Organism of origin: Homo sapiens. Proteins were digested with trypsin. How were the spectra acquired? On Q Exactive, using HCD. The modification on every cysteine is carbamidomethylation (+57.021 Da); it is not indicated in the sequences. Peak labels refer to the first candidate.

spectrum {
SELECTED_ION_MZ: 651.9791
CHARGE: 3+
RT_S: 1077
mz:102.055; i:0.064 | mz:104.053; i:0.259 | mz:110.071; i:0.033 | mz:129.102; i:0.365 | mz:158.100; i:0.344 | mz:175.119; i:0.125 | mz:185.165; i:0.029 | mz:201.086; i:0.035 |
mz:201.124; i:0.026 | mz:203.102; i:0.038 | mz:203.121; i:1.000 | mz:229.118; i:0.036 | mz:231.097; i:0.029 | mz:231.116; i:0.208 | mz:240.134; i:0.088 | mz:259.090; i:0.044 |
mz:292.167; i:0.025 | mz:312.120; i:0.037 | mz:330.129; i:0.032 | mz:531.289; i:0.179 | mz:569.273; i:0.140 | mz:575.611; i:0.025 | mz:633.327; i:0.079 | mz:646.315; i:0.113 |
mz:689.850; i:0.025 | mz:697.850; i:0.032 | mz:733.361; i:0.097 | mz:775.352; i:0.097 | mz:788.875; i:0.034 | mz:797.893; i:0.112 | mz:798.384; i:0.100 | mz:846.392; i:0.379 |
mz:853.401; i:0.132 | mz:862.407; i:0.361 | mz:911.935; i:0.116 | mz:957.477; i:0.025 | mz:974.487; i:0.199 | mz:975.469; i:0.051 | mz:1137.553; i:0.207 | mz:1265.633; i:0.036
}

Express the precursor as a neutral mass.
The calculation (m/z − 1.00728) × 3 returns 1952.915 Da.

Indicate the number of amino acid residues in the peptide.
Number of residues: 16.

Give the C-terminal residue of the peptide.
The residue is arginine (R).

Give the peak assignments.
y1+ +R (175.12), y4+ +EVQ (531.29), y5+ +D (646.32), y6+ +E (775.35), y7+ +A (846.39), y8+ +K (974.49), y9+ +Y (1137.55), y9++ (569.27), y10+ +K (1265.63), y10++ (633.33), y11++ +E (697.85), y12++ +A (733.36), y13++ +E (797.89), y14++ +Q(deam) (862.41), y15++ +V (911.94), b2+ +MV (231.12), y8-NH3+ (957.48), y13-H2O++ (788.88), y14-H2O++ (853.40), a2+ (203.12), EA internal (201.09), VQ(deam)-CO internal (201.12), VQ(deam) internal (229.12), Q(deam)E-CO internal (231.10), Q(deam)E internal (259.09), KY internal (292.17), Q(deam)EA-H2O internal (312.12), Q(deam)EA internal (330.13), imm. E (102.06), imm. M (104.05)

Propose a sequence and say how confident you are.
MVQ(deam)EAEKYKAEDEVQR
Reliability: highly likely, 95%

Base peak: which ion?
The peak at m/z 203.121 comes from a2+, that is, the first 2 residues (MV), charge 1+, minus CO.

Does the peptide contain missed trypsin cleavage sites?
The chain stayed uncut after K7 and K9, which makes 2.

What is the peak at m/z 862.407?
The peak at m/z 862.407 comes from y14++, that is, the last 14 residues (QEAEKYKAEDEVQR), charge 2+.